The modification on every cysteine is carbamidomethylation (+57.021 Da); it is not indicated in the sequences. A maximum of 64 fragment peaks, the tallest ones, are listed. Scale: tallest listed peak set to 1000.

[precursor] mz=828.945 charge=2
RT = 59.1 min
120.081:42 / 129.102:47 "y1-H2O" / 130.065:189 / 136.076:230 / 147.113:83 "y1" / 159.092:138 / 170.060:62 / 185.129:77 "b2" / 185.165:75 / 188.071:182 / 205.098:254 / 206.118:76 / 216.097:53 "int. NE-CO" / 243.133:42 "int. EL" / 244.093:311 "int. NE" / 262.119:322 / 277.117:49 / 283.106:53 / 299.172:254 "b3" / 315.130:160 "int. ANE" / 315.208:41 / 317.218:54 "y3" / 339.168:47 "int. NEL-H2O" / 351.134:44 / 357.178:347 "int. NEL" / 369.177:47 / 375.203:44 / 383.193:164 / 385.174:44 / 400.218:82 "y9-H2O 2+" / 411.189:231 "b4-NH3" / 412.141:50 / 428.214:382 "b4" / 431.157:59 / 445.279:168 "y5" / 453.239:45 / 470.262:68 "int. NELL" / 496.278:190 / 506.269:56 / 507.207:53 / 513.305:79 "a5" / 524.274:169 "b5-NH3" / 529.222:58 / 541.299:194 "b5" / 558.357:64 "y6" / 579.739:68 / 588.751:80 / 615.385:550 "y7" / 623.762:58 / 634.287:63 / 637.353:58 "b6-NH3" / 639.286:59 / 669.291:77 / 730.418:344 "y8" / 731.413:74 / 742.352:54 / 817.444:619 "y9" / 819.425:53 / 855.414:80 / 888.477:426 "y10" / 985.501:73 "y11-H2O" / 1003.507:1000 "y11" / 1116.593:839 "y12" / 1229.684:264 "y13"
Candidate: LANELLDASN(+0.98)GLGAAVK - 99%
Mods: deamidation on N10 | Theoretical neutral mass: 1655.8730 Da | Explained intensity: 69% | Cleavages seen: 13 of 16 | Order taken from the database: L1-A2, G13-A14, A15-V16

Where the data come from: The digesting enzyme was trypsin. Measured on Q Exactive (HCD).